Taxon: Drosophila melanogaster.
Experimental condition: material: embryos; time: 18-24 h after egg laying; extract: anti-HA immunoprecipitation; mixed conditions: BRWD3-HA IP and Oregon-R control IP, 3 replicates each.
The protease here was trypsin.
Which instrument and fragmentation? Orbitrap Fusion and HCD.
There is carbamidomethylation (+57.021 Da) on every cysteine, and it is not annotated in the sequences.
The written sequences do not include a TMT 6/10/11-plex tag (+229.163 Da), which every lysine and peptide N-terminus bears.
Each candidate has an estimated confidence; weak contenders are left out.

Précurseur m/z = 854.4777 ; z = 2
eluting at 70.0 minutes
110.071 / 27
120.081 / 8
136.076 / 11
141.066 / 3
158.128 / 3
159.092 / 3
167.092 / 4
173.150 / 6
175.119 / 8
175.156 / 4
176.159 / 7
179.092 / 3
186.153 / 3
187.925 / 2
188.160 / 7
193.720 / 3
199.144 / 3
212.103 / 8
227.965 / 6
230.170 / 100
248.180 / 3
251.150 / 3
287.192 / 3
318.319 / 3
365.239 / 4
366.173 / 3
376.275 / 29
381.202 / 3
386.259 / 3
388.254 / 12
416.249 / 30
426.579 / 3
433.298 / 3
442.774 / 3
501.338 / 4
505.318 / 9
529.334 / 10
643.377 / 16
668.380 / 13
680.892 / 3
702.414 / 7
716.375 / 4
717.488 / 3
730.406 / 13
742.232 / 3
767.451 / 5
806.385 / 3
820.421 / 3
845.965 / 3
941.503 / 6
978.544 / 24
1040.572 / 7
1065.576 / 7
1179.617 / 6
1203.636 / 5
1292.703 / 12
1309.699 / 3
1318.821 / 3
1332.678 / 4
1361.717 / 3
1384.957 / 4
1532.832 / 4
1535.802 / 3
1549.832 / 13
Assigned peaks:
m/z 136.076: imm Y
m/z 159.092: imm W
m/z 212.103: internal-PN
m/z 230.170: whole tag
m/z 376.275: y1
m/z 388.254: a1
m/z 416.249: b1
m/z 501.338: a2
m/z 505.318: y2
m/z 529.334: b2
m/z 643.377: b3
m/z 668.380: y3
m/z 702.414: a4
m/z 730.406: b4
m/z 767.451: y4
m/z 845.965: parent-NH3^2
m/z 941.503: b6
m/z 978.544: y6
m/z 1040.572: b7
m/z 1065.576: y7
m/z 1179.617: y8
m/z 1203.636: b8
m/z 1292.703: y9
m/z 1332.678: b9
Sequence: WLNSPNVYQ[Deamidated]K, 0.99
PTMs: deamidation on Q9 | Molecular formula: C74[13C]8H124N16[15N]2O21 | Bond coverage: 8 of 9 | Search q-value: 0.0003 | Order not shown by the fragments: P5-N6